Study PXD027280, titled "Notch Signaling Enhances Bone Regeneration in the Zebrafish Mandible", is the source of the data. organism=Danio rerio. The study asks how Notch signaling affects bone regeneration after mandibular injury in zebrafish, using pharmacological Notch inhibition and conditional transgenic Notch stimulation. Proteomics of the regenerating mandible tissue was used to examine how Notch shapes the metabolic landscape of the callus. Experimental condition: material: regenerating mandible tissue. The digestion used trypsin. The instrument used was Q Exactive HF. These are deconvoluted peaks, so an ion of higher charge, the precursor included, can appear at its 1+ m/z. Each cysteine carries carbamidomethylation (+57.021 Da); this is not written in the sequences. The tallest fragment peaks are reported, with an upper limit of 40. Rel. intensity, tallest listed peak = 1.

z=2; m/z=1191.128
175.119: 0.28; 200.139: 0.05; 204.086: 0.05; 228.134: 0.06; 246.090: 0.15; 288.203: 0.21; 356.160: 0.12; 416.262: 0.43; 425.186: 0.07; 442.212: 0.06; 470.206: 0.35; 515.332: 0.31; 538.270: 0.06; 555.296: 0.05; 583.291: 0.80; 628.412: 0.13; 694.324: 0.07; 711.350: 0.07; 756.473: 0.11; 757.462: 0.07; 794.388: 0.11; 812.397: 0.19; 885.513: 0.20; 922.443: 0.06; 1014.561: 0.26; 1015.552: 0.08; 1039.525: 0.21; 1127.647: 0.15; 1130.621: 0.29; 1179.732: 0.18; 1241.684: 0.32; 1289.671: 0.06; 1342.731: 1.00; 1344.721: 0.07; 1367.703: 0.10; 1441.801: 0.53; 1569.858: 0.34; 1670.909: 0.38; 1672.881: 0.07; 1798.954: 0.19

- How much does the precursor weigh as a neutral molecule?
  Multiplying (m/z − 1.00728) by 2 gives a neutral mass of 2380.241 Da.

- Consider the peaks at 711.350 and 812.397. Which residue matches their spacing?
  Gap: 101.047 | Match: threonine (T) | Residue mass: 101.048

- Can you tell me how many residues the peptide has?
  Peptide length = 20 residues.

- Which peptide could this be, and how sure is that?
  (pyro)-QLMNLQTQVTNLEEQIVQLR (confidence 0.99)

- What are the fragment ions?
  175.119: y1
200.139: int(NL-CO)
228.134: int(NL)
246.090: int(MN)
288.203: y2
356.160: b3
416.262: y3
442.212: a4
470.206: b4
515.332: y4
555.296: a5
583.291: b5
628.412: y5
694.324: b6-NH3
711.350: b6
756.473: y6
794.388: b7-H2O
812.397: b7
885.513: y7
922.443: b8-H2O
1014.561: y8
1039.525: b9
1127.647: y9
1241.684: y10
1342.731: y11
1367.703: b12
1441.801: y12
1569.858: y13
1670.909: y14
1798.954: y15

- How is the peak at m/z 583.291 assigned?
  It is b5 at m/z 583.291: the first 5 residues (QLMNL), charge 1+.